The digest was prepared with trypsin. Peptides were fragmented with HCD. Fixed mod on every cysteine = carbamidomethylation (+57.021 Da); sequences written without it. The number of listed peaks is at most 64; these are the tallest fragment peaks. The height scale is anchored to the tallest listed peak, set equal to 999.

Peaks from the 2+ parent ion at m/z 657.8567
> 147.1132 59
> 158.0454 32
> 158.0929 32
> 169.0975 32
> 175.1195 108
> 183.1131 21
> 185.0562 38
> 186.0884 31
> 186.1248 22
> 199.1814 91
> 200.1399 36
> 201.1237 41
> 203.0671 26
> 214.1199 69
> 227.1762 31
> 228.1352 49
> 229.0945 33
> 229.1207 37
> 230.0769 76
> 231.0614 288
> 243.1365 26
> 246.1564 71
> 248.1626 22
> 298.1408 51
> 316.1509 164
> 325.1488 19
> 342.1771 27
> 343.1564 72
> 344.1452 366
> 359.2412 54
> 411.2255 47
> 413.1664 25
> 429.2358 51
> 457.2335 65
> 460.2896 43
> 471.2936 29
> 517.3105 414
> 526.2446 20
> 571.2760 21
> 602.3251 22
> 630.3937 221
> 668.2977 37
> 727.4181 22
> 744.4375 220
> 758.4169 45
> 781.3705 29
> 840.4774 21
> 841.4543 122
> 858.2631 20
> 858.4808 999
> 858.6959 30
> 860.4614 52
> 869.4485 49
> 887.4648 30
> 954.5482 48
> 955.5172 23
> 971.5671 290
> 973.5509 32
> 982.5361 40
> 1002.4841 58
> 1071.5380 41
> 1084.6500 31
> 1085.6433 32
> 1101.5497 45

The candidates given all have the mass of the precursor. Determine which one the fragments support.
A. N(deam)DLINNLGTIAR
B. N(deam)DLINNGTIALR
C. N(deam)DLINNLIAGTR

Choice A (N(deam)DLINNLGTIAR).

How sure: near certain, 98%
Explained peaks: 158.0929 (y1-17) | 175.1195 (y1) | 199.1814 (int. LI-28) | 200.1399 (int. IN-28) | 201.1237 (int. DL-28) | 203.0671 (a2) | 227.1762 (int. LI) | 228.1352 (int. IN) | 229.0945 (int. NN) | 229.1207 (int. DL) | 231.0614 (b2) | 246.1564 (y2) | 316.1509 (a3) | 342.1771 (int. INN) | 344.1452 (b3) | 359.2412 (y3) | 429.2358 (a4) | 457.2335 (b4) | 460.2896 (y4) | 517.3105 (y5) | 571.2760 (b5) | 630.3937 (y6) | 727.4181 (y7-17) | 744.4375 (y7) | 781.3705 (b7-17) | 840.4774 (y8-18) | 841.4543 (y8-17) | 858.4808 (y8) | 954.5482 (y9-17) | 971.5671 (y9) | 1084.6500 (y10)